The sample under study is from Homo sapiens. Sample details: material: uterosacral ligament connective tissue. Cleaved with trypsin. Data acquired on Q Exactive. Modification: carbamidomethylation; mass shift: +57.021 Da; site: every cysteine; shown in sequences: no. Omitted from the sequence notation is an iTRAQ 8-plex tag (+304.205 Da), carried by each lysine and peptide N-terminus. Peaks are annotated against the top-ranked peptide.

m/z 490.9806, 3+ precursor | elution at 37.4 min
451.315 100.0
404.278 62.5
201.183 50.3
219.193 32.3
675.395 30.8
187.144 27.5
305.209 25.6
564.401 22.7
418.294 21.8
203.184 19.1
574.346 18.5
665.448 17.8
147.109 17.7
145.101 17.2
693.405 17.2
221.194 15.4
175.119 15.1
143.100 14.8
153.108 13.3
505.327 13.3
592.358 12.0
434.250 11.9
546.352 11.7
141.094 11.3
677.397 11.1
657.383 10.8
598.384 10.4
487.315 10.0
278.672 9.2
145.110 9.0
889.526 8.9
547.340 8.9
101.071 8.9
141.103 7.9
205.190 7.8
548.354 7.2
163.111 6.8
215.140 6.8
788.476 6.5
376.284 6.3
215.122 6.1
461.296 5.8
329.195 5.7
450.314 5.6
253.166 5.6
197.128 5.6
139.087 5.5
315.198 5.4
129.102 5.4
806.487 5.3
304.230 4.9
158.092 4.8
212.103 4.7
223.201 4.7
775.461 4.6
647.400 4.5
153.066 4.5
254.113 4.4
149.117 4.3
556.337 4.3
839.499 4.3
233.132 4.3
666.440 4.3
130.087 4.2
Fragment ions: y1 451.315; b1 404.278; b4-H2O 675.395; tag ion 305.209; y2 564.401; b3-H2O 574.346; y3 665.448; b4 693.405; b2 505.327; b3 592.358; b2-H2O 487.315; b6-H2O 889.526; b5-H2O 788.476; a1 376.284; b5 806.487
Match: VTSTLTIK, 0.99
Modifications: only the fixed ones
Calculated mass: 1469.9279 Da
Mass error: -5.4 ppm
Share of listed intensity explained: 42%
Cleavages seen: 7 of 7
Measured neutral mass: 1469.920 Da